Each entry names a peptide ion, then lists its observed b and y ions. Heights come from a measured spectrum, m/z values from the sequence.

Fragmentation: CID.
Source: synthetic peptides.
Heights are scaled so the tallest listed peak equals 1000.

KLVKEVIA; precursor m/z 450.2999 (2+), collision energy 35
771.497 (1000) y7
658.413 (870) y6
341.255 (507) b3
559.345 (261) y5
598.392 (159) b5
242.186 (130) b2
302.207 (116) y3
469.350 (101) b4
386.252 (43) y7^2
431.250 (43) y4
329.710 (29) y6^2
405.776 (29) b7^2
697.461 (14) b6

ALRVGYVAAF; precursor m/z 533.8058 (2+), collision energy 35
451.266 (1000) b9^2
830.488 (440) b8
901.525 (390) b9
415.748 (310) b8^2
759.451 (240) b7
237.123 (160) y2
166.086 (120) y1
660.383 (100) b6
341.230 (60) b3
407.229 (60) y4
308.160 (50) y3
497.319 (40) b5
726.382 (40) y7
440.298 (30) b4
380.229 (20) b7^2
498.287 (20) y9^2
570.292 (20) y5
882.483 (20) y8
627.314 (10) y6

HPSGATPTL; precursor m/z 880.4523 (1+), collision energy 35
646.341 (1000) y7
743.393 (910) y8
330.202 (750) y3
551.257 (350) b6
431.250 (130) y4
749.358 (80) b8
450.210 (30) b5
559.309 (30) y6
648.310 (20) b7

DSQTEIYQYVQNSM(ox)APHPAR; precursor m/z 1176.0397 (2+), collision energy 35
1118.526 (1000) y19^2
1124.527 (600) y10
1088.984 (455) b19^2
577.320 (364) y5
1223.595 (364) y11
1386.658 (345) y12
996.468 (291) y9
1677.780 (273) y14
1128.484 (236) b9
1514.717 (236) y13
882.425 (218) y8
648.358 (200) y6
1227.553 (127) b10
674.299 (109) b6
343.209 (91) y3
837.362 (91) b7
839.394 (91) y14^2
1010.981 (91) y17^2
795.393 (73) y7
895.936 (73) y15^2
965.421 (73) b8
1075.010 (73) y18^2
561.215 (55) b5
960.457 (55) y16^2
1774.759 (55) b15
1355.611 (36) b11
1469.654 (36) b12
1556.686 (36) b13
1790.864 (36) y15
480.268 (18) y4
1053.465 (18) b18^2

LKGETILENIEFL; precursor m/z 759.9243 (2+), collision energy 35
1240.678 (1000) b11
642.382 (580) b6
1111.636 (500) b10
694.377 (440) b12^2
884.509 (440) b8
279.170 (330) y2
877.467 (270) y7
703.382 (190) y12^2
998.552 (180) b9
529.298 (150) b5
620.843 (140) b11^2
635.340 (120) y5
1277.662 (90) y11
408.213 (70) y3
990.551 (70) y8
442.758 (60) b8^2
428.250 (50) b4
499.779 (50) b9^2
521.297 (40) y4
556.322 (40) b10^2
1091.598 (40) y9
1387.747 (40) b12
242.186 (20) b2

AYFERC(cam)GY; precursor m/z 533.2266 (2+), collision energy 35
831.345 (1000) y6
416.176 (610) y6^2
684.277 (310) y5
235.108 (290) b2
555.234 (180) y4
884.372 (150) b7
497.708 (130) y7^2
667.320 (120) b5
399.133 (90) y3
382.176 (80) b3
182.081 (70) y1
442.690 (70) b7^2
511.219 (70) b4
827.350 (70) b6
239.103 (40) y2

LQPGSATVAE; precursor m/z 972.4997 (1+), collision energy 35
731.357 (1000) y8
754.409 (370) b8
825.446 (170) b9
655.341 (30) b7
554.293 (20) b6

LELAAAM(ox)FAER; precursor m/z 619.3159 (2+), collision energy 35
498.292 (1000) b5
811.377 (790) y7
740.340 (750) y6
882.414 (560) y8
995.498 (460) y9
669.302 (320) y5
243.134 (300) b2
522.267 (230) y4
356.218 (220) b3
569.329 (220) b6
427.255 (210) b4
934.470 (190) b9
304.162 (170) y2
716.365 (160) b7
562.774 (150) y10^2
375.199 (110) y3
863.433 (100) b8
1063.513 (100) b10
406.192 (30) y7^2
441.711 (30) y8^2
175.119 (10) y1
1124.541 (10) y10

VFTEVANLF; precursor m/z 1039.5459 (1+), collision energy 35
874.467 (1000) b8
761.383 (100) b7
647.340 (70) b6
576.303 (60) b5
692.361 (40) y6
477.234 (30) b4
563.319 (30) y5
793.409 (30) y7

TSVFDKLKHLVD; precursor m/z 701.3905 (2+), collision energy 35
634.872 (1000) b11^2
585.338 (380) b10^2
483.256 (160) y4
607.351 (140) y10^2
678.346 (120) b6
919.525 (120) b8
791.430 (100) b7
852.530 (100) y7
550.251 (80) b5
611.351 (80) y5
557.816 (70) y9^2
967.557 (70) y8
288.155 (40) b3
484.282 (40) y8^2
1114.625 (40) y9
346.197 (30) y3
426.769 (30) y7^2
435.224 (30) b4
528.795 (30) b9^2
650.867 (30) y11^2
460.266 (20) b8^2
724.435 (20) y6
1169.668 (20) b10
233.113 (10) y2